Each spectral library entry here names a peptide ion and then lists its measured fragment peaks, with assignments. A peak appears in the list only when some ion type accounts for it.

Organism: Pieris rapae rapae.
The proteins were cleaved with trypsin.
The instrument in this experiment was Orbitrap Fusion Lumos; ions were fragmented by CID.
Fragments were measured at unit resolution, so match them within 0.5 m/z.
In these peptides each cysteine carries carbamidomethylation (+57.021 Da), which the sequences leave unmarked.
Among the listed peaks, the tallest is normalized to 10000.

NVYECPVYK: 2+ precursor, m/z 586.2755
    186.02 1646 = a2
    214.07 2429 = b2
    409.13 1721 = y3
    479.60 2188 = y7^2
    577.43 4241 = p-18^2
    666.32 1261 = y5 or b5
    795.14 1353 = y6
    958.30 10000 = y7
    959.34 5229 = y7 13C
    1025.48 1644 = b8
Match confidence: 99%

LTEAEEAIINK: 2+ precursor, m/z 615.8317
    374.15 2178 = y3
    558.30 1343 = y5
    606.45 10000 = p-18^2
    857.43 1649 = b8
    970.38 1429 = b9
    1016.45 2602 = y9
    1017.33 1997 = y9 13C
Match confidence: 99%

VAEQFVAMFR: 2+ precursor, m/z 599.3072
    322.09 2212 = y2
    449.80 2496 = y7^2
    453.13 5532 = y3
    514.23 3020 = y8^2
    524.15 5467 = y4
    558.20 4044 = b5-17
    575.42 4624 = b5
    590.39 10000 = p-18^2
    623.07 2374 = y5
    674.35 2861 = b6
    745.39 2272 = b7
    770.33 1958 = y6
Match confidence: 99%